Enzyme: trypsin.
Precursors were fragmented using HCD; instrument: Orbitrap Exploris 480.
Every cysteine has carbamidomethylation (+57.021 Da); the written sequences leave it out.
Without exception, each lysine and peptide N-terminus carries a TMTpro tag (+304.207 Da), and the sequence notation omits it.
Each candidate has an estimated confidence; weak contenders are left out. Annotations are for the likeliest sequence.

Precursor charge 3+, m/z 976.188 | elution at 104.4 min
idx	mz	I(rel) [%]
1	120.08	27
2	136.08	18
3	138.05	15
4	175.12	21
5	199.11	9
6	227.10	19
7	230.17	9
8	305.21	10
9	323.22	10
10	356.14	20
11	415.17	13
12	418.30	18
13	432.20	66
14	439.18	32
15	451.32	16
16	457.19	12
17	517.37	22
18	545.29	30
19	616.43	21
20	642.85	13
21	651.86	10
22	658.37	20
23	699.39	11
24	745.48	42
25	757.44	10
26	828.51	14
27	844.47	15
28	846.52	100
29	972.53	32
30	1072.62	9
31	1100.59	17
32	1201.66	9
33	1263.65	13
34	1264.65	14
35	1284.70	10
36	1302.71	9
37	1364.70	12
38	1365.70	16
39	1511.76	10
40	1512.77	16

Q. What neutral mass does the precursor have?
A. Neutral mass: 2925.542 Da; formula: (m/z − 1.00728) × 3.

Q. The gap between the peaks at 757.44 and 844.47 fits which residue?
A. Gap 87.03: serine (S), residue mass 87.03.

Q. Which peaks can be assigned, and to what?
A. {"175.12": "y1", "432.20": "y3", "545.29": "y4", "658.37": "y5", "757.44": "y6", "844.47": "y7", "972.53": "y9", "1100.59": "y10", "1263.65": "y11", "1364.70": "y12", "1511.76": "y13", "418.30": "b1", "517.37": "b2", "616.43": "b3", "745.48": "b4", "846.52": "b5", "1072.62": "b7", "1201.66": "b8", "1302.71": "b9", "415.17": "y3-NH3", "828.51": "b5-H2O", "1284.70": "b9-H2O", "199.11": "int. TP", "227.10": "int. PE", "356.14": "int. PEE", "457.19": "int. ETPE", "120.08": "immonium F", "136.08": "immonium Y", "305.21": "cleaved tag", "1264.65": "y11+i", "1365.70": "y12+i", "1512.77": "y13+i"}

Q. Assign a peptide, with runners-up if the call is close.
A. LVVETPEETLFTYQGASVILPCR, probability 0.99

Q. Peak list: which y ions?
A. y1, y3, y4, y5, y6, y7, y9, y10, y11, y12 and y13.

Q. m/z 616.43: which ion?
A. That peak, m/z 616.43, is b3: the first 3 residues (LVV), charge 1+.

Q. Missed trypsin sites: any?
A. No missed sites.

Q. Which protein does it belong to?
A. Hyaluronan and proteoglycan link protein 3 (HAPLN3, Q96S86), residues 49 to 71.